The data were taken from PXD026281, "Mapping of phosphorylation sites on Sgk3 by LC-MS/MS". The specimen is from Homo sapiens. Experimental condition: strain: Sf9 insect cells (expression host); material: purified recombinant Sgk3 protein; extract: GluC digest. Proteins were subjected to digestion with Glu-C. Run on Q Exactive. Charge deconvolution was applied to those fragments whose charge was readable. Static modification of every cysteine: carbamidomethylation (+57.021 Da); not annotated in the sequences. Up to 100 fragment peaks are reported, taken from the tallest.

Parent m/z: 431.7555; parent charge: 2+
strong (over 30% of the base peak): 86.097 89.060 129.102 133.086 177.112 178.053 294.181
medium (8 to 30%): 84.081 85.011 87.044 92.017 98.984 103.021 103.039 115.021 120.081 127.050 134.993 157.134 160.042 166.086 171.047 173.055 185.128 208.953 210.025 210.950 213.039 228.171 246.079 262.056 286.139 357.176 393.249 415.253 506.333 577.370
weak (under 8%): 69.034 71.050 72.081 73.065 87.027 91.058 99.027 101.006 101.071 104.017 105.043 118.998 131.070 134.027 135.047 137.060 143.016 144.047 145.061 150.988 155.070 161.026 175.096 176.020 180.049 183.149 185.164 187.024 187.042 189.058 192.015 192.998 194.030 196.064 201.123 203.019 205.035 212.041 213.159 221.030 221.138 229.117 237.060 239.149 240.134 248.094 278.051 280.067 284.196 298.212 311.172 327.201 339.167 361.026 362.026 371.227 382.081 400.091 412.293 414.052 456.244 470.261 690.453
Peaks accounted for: y1 at 166.086, y2 at 294.181, y3 at 393.249, y4 at 506.333, y5 at 577.370, y6 at 690.453, b2 at 173.055, b3 at 286.139, b4 at 357.176, b5 at 470.261, b4-H2O at 339.167, a2 at 145.061, int(AIV) at 284.196, int(LAI) at 298.212, int(AIVK) at 412.293, Imm-V at 72.081, Imm-K-NH3 at 84.081, Imm-L/I at 86.097, Imm-F at 120.081
Assignment: GDLAIVKF (prob. 99%)
Monoisotopic mass: 861.4960 Da
Precursor error: +0.5 ppm
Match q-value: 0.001
Protein's organism: Staphylococcus aureus
Peptide ends: one end was not made by the enzyme
Order not fixed by the main ion series: G1-D2